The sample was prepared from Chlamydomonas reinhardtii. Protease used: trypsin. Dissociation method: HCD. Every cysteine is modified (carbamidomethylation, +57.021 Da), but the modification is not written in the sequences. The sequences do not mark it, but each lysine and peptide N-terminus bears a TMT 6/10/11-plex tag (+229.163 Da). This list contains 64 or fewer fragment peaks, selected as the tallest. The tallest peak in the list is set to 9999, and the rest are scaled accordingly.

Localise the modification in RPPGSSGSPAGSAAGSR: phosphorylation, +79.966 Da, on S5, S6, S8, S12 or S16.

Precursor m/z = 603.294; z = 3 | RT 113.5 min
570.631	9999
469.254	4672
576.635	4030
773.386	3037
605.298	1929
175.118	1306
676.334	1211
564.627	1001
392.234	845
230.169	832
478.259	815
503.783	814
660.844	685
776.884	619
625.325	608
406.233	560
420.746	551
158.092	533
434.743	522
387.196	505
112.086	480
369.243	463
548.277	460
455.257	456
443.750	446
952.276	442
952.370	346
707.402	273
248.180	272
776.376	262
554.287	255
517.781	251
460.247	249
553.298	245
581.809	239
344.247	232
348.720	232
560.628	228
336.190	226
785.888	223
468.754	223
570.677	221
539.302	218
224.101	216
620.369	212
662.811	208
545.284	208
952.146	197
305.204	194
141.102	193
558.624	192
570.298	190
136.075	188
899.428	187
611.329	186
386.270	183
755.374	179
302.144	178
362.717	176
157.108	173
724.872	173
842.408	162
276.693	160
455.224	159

Localized to S8: RPPGSSGS[+79.9663]PAGSAAGSR. S8 fits b6(2+) at 406.233 and b7(2+) at 434.743; the alternative, S6, fails to. Compatible with b5(2+) at 362.717, b6(2+) at 406.233 and b7(2+) at 434.743: S8. Not compatible: S5. A modification at S8 accounts for y7 at 605.298, y8 at 676.334 and y9 at 773.386, whereas one at S12 does not.

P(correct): 99%
Fragment matches:
| m/z | ion |
|---|---|
| 112.086 | R-17 immonium |
| 157.108 | y1-18 |
| 158.092 | y1-17 |
| 175.118 | y1 |
| 230.169 | intact tag |
| 302.144 | y3-17 |
| 362.717 | b5(2+) |
| 386.270 | b1 |
| 387.196 | y9(2+) |
| 406.233 | b6(2+) |
| 434.743 | b7(2+) |
| 455.224 | internal PAGSAA |
| 469.254 | b8-98(2+) |
| 517.781 | b9-98(2+) |
| 548.277 | y6 |
| 553.298 | b10-98(2+) |
| 570.631 | precursor-98(3+) |
| 581.809 | b11-98(2+) |
| 605.298 | y7 |
| 620.369 | b4-17 |
| 625.325 | b12-98(2+) |
| 660.844 | b13-98(2+) |
| 662.811 | y16-98(2+) |
| 676.334 | y8 |
| 707.402 | b5-17 |
| 724.872 | b15-98(2+) |
| 755.374 | y9-18 |
| 773.386 | y9 |
| 842.408 | y10-98 |
| 899.428 | y11-98 |